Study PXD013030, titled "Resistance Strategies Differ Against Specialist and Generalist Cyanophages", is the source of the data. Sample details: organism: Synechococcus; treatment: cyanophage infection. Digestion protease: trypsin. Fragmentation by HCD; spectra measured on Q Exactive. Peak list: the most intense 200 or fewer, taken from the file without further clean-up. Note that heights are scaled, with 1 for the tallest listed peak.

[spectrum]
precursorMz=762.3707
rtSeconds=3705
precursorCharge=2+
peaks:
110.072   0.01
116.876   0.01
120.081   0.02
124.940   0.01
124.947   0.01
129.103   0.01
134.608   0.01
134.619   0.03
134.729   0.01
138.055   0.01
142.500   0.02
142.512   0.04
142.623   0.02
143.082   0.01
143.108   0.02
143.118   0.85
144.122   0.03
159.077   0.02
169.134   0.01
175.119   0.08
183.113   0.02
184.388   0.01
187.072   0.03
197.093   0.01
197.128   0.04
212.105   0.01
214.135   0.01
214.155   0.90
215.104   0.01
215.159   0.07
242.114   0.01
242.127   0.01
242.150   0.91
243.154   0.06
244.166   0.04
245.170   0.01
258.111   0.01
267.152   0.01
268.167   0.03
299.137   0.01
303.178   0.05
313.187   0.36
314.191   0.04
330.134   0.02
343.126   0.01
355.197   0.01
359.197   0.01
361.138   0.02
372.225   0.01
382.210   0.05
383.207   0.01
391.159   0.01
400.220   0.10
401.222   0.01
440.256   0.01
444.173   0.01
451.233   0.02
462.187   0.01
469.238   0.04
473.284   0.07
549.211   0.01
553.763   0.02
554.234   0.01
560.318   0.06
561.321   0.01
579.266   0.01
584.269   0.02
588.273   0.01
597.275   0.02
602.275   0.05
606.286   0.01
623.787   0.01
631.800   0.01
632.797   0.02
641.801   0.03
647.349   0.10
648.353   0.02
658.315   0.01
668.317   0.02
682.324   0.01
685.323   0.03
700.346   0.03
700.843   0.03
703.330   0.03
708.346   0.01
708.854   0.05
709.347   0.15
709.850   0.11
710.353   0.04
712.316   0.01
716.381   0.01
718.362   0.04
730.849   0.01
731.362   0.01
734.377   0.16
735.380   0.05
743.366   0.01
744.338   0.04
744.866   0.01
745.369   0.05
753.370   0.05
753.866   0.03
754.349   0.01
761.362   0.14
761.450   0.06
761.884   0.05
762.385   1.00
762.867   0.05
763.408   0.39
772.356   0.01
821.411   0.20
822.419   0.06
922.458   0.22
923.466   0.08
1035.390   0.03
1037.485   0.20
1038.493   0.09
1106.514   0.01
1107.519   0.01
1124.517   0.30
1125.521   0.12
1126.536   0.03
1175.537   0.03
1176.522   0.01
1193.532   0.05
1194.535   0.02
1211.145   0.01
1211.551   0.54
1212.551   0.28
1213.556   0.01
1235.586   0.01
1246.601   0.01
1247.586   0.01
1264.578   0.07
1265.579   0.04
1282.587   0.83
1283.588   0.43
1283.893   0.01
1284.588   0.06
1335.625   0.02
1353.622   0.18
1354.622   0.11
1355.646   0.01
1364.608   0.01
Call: (cam)-LAASSDTSSSSGLQR - more likely than not
Precursor neutral mass: 1522.727 Da
Matched peaks: y1+ +R 175.12, y2+ +Q 303.18, y4+ +GL 473.28, y5+ +S 560.32, y6+ +S 647.35, y7+ +S 734.38, y8+ +S 821.41, y9+ +T 922.46, y10+ +D 1037.49, y11+ +S 1124.52, y12+ +S 1211.55, y12++ 606.29, y13+ +A 1282.59, y13++ 641.80, y14+ +A 1353.62, b2+ +(cam)-LA 242.15, b3+ +A 313.19, b4+ +S 400.22, b6+ +SD 602.28, b7+ +T 703.33, y11-H2O+ 1106.51, y11-H2O++ 553.76, y12-H2O+ 1193.53, y12-H2O++ 597.28, y13-H2O+ 1264.58, y13-H2O++ 632.80, y14-H2O+ 1335.63, y14-H2O++ 668.32, b4-H2O+ 382.21, b5-H2O+ 469.24, b6-H2O+ 584.27, b7-H2O+ 685.32, b8-H2O+ 772.36, a1+ 143.12, a2+ 214.16, a4+ 372.23, parent-H2O++ 753.37, internal AA 143.08, internal AS 159.08, internal ASSD 361.14, a1+ 13C 144.12, a2+ 13C 215.16, b2+ 13C 243.15, b3+ 13C 314.19, b4+ 13C 401.22, y5+ 13C 561.32, y6+ 13C 648.35, y7+ 13C 735.38, parent-H2O++ 13C 753.87, y8+ 13C 822.42, y9+ 13C 923.47, y10+ 13C 1038.49, y11-H2O+ 13C 1107.52, y11+ 13C 1125.52, y12-H2O+ 13C 1194.54, y12+ 13C 1212.55, y12+ 13C2 1213.56, y13-H2O+ 13C 1265.58, y13+ 13C 1283.59, y13+ 13C2 1284.59, y14+ 13C 1354.62